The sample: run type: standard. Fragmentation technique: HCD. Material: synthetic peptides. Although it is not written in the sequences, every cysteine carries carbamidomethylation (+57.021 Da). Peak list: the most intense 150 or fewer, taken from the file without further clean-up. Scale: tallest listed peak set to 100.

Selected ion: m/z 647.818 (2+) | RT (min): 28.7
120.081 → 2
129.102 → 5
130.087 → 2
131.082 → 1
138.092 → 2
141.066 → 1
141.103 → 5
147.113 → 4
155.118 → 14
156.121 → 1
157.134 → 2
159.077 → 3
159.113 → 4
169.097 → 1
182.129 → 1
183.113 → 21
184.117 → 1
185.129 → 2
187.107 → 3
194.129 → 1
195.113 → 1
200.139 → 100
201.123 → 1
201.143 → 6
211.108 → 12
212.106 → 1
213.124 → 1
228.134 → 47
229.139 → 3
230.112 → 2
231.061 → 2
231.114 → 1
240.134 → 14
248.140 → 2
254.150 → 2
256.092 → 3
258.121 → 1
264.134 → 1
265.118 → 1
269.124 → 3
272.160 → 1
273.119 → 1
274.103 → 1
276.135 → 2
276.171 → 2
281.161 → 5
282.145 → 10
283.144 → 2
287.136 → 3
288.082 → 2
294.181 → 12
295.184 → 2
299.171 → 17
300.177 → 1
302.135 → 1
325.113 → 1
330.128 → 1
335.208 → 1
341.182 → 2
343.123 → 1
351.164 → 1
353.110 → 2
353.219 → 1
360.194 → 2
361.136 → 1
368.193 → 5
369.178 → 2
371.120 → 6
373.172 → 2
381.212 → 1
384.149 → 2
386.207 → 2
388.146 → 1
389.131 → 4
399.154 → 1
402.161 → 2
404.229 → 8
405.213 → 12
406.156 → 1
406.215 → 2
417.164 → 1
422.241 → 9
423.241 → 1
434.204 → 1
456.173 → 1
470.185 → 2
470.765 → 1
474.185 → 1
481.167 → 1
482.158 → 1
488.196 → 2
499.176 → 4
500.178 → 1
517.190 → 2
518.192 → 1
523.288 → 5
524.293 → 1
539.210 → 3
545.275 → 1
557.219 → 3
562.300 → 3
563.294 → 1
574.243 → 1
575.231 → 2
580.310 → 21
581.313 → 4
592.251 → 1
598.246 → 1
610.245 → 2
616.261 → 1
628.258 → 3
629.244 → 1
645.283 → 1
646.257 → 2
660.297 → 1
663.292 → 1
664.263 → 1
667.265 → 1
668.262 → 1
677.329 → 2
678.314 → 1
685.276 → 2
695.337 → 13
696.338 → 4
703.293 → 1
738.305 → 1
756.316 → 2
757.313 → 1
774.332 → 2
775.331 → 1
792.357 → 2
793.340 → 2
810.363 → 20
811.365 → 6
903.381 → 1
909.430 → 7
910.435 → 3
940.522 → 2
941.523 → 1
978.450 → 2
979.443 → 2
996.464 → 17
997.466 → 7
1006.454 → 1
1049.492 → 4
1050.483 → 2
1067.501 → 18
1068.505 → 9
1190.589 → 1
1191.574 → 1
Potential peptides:
* NLASVDDGTQFK (prob. 0.99)
Calculated mass: 1293.6201 Da; Neutral mass: 1293.621 Da; Stretches of unproven order: N1-L2
Matched peaks:
120.08 → immonium F
129.10 → y1-H2O
130.09 → y1-NH3
131.08 → int(AS-CO)
141.07 → int(AS-H2O)
147.11 → y1
157.13 → int(LA-CO)
159.08 → int(AS)
159.11 → int(SV-CO)
169.10 → int(SV-H2O)
185.13 → int(LA)
187.11 → int(SV)
200.14 → a2
201.14 → a2 iso1
211.11 → b2-NH3
228.13 → b2
229.14 → b2 iso1
230.11 → int(TQ)
231.06 → int(DD)
231.11 → int(TQ) iso1
248.14 → int(QF-CO)
254.15 → int(LAS-H2O)
256.09 → int(DGT-H2O)
269.12 → int(GTQ-H2O)
272.16 → int(LAS)
274.10 → int(DGT)
276.14 → int(QF)
276.17 → y2-H2O
281.16 → b3-H2O
282.15 → b3-NH3
287.14 → int(GTQ)
288.08 → int(DDG)
294.18 → y2
295.18 → y2 iso1
299.17 → b3
300.18 → b3 iso1
302.14 → int(SVD)
330.13 → int(VDD)
368.19 → b4-H2O
369.18 → b4-NH3
373.17 → int(ASVD)
386.21 → b4
389.13 → int(DDGT)
402.16 → int(DGTQ)
404.23 → y3-H2O
405.21 → y3-NH3
406.22 → y3-NH3 iso1
417.16 → int(SVDD)
422.24 → y3
423.24 → y3 iso1
434.20 → int(GTQF)
523.29 → y4
524.29 → y4 iso1
562.30 → y5-H2O
580.31 → y5
581.31 → y5 iso1
677.33 → y6-H2O
678.31 → y6-NH3
695.34 → y6
696.34 → y6 iso1
792.36 → y7-H2O
793.34 → y7-NH3
810.36 → y7
811.37 → y7 iso1
909.43 → y8
910.44 → y8 iso1
978.45 → y9-H2O
996.46 → y9
997.47 → y9 iso1
1049.49 → y10-H2O
1067.50 → y10
1068.51 → y10 iso1